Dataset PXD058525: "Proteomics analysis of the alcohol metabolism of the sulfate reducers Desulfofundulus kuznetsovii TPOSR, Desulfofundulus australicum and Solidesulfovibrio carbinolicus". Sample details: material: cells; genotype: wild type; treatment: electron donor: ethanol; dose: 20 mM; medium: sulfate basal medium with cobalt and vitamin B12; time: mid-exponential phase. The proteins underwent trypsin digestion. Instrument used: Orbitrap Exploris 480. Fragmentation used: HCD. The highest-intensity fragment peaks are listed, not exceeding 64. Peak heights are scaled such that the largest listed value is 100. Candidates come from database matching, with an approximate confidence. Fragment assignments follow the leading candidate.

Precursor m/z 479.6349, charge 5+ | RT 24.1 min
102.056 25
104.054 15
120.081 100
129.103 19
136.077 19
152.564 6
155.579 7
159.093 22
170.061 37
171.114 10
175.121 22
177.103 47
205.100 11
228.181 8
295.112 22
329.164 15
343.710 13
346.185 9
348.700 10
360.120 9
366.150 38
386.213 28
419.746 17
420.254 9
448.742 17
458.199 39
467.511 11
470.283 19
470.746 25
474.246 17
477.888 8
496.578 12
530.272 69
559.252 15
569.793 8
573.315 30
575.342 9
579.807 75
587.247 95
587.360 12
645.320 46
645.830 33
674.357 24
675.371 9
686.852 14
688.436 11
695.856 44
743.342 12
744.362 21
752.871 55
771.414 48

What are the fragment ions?
120.081,imm. F
587.247,b5
579.807,y9^2
530.272,y8^2
752.871,y12^2
177.103,internal-GF-28
645.320,y10^2
695.856,y11^2
458.199,b4
102.056,imm. E
175.121,y1
744.362,y12-17^2
136.077,imm. Y
448.742,y7^2
559.252,a5
104.054,imm. M
686.852,y11-18^2
743.342,b7
205.100,internal-GF
348.700,y5^2

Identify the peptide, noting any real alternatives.
RGDEEVGFNTMVYAEHEVRR (0.99)

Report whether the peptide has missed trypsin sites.
Yes, 2: after R1 and R19.

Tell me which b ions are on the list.
b4, b5 and b7.